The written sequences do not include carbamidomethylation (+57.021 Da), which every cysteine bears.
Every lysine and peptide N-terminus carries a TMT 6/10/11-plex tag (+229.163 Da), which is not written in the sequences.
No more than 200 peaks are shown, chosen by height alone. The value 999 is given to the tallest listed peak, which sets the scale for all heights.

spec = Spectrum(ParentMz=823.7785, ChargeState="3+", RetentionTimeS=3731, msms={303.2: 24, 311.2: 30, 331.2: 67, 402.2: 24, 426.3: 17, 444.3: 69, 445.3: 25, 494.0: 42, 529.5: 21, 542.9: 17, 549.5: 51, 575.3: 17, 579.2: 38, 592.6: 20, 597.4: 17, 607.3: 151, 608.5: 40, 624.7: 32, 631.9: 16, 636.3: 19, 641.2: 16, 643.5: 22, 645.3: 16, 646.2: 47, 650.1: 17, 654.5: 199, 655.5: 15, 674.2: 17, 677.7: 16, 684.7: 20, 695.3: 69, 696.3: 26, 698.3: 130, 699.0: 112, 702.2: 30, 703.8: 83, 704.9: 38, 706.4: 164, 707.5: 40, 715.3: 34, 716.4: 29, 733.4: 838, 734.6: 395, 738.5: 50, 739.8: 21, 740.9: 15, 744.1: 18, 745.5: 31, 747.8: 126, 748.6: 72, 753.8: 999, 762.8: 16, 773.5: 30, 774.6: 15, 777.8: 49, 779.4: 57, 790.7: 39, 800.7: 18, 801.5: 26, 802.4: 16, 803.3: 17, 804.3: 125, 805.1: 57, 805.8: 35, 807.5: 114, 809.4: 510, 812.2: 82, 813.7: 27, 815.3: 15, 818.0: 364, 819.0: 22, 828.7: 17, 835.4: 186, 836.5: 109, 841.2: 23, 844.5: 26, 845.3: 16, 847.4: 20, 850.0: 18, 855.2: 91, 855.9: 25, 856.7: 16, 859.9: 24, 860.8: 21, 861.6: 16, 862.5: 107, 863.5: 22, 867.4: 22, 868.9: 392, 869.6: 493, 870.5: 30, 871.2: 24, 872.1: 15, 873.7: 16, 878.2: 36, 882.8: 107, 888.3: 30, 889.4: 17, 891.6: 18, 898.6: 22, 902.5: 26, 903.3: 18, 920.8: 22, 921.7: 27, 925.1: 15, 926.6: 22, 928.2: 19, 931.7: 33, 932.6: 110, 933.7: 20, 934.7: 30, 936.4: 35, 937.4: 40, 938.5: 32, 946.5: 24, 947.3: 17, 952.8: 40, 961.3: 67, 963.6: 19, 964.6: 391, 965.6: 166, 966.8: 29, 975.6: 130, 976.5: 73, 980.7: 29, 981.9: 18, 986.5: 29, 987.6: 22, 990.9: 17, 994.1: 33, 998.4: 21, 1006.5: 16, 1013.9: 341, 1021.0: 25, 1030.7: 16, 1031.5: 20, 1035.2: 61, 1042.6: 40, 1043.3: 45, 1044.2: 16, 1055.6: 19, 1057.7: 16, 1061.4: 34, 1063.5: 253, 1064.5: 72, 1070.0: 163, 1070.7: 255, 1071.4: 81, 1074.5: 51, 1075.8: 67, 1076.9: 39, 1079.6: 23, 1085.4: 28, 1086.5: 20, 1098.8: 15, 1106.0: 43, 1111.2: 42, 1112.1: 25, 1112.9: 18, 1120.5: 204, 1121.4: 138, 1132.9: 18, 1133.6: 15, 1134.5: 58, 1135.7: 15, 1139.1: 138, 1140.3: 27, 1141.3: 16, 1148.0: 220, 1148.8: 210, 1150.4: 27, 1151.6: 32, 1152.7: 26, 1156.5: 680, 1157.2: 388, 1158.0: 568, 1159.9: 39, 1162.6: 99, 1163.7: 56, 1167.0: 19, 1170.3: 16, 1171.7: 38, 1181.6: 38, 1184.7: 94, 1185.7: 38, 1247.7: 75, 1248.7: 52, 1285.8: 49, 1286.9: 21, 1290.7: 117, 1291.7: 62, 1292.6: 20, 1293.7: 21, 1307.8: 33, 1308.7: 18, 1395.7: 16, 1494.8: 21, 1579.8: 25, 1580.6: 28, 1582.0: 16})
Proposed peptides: no reliable match
Measured neutral mass: 2468.314 Da

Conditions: Organism of origin: Homo sapiens. Recorded for this sample: material: cell line lysate. Enzymatic digestion was performed using trypsin. Setup: Orbitrap Fusion, CID. Fragment masses are of low resolution, good to about 0.5 m/z.